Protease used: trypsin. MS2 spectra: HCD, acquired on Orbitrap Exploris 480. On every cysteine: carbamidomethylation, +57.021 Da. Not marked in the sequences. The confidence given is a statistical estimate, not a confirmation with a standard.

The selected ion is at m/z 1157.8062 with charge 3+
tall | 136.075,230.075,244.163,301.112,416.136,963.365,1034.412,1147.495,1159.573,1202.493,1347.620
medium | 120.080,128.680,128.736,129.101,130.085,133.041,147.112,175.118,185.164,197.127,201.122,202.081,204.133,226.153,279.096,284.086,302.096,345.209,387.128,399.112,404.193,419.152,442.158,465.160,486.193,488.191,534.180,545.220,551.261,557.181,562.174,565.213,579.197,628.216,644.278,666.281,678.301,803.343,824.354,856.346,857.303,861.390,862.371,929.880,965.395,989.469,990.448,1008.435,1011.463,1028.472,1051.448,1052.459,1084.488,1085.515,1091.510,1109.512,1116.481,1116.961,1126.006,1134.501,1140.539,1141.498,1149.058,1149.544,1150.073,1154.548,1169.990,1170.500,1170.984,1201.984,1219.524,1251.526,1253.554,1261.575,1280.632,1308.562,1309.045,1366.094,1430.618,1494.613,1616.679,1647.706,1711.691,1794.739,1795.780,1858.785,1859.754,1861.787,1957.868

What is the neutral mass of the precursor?
Evaluating 3 × (m/z − 1.00728) gives 3470.397 Da.

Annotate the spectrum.
y1 +K 147.11, y2 +P 244.16, y3 +C 404.19, y4 +F 551.26, y5 +D 666.28, y6 +H 803.34, y7 +C 963.37, y8 +A 1034.41, y9 +L 1147.50, y11 +SL 1347.62, y12 +M[Oxidation] 1494.61, y14 +GC 1711.69, y14^2+ 856.35, y15 +F 1858.79, y15^2+ 929.88, y18^2+ +SGV 1051.45, y21^2+ +GDE 1201.98, y22^2+ +V 1251.53, b2 +ND 230.08, b3 +A 301.11, b4 +D 416.14, b5 +Y 579.20, b7 +YD 857.30, y1-H2O 129.10, y1-NH3 130.09, y2-H2O 226.15, y14-CH4SO^2+ 824.35, y21-CH4SO^2+ 1169.99, y22-CH4SO^2+ 1219.52, b3-NH3 284.09, b4-NH3 399.11, b5-NH3 562.17, a2 202.08, internal SL 201.12, internal DY 279.10, internal DAD 302.10, internal DYY 442.16, internal DADY 465.16, internal DYYD 557.18, imm F 120.08, imm C(cam) 133.04, imm Y 136.08, y21-CH4SO^2+ 13C 1170.50, y21^2+ 13C 1202.49

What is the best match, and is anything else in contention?
NDADYYDIVGDESGVFGCM[Oxidation]SLLACHDFCPK [90%]

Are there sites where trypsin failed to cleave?
No.

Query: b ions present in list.
b2, b3, b4, b5 and b7.

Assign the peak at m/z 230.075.
m/z 230.075 is due to b2, that is, the first 2 residues (ND), charge 1+.

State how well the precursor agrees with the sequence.
Computed m/z 1157.8139, giving -6.7 ppm error.